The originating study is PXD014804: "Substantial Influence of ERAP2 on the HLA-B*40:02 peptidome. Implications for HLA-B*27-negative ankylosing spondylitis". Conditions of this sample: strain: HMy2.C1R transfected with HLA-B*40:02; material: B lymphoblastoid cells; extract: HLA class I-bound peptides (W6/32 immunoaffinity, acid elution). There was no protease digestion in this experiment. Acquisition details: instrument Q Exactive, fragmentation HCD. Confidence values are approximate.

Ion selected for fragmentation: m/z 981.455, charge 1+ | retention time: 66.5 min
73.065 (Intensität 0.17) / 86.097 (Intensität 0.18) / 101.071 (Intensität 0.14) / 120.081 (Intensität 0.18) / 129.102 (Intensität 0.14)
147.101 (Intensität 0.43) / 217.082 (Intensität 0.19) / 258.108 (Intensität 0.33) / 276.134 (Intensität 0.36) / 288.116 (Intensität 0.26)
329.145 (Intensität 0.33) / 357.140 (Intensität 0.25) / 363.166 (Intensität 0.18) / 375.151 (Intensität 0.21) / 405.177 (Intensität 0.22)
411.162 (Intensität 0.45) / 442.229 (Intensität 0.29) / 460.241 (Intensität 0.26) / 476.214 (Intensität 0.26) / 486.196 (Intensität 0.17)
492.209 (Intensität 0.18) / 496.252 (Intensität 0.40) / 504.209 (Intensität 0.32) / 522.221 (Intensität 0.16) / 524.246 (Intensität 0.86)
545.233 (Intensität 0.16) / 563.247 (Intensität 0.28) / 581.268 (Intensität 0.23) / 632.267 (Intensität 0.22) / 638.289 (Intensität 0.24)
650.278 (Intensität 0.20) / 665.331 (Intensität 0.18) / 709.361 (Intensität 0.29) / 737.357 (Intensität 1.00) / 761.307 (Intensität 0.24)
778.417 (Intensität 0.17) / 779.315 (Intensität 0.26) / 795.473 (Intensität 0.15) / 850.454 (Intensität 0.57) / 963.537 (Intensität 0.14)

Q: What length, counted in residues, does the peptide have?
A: Peptide length = 9 residues.

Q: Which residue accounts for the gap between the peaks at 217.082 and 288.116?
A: That is a gap of 71.034, so it matches alanine (A) (residue mass 71.037).

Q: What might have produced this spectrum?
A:
1. SEASFQEAL (prob. 0.99)

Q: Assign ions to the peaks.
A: 86.097 (L/I immonium) | 101.071 (Q immonium) | 120.081 (F immonium) | 217.082 (b2) | 288.116 (b3) | 329.145 (QEA internal) | 357.140 (b4-H2O) | 363.166 (SFQ internal) | 375.151 (b4) | 405.177 (FQE internal) | 442.229 (y4-H2O) | 460.241 (y4) | 476.214 (FQEA internal) | 492.209 (SFQE internal) | 504.209 (b5-H2O) | 522.221 (b5) | 632.267 (b6-H2O) | 650.278 (b6) | 761.307 (b7-H2O) | 779.315 (b7)
Probably mixed in: GESHIGGVLL/1 at m/z 981.54, with 411.162 (b4) | 524.246 (b5) | 581.268 (b6) | 638.289 (b7) | 737.357 (b8) | 795.473 (y8)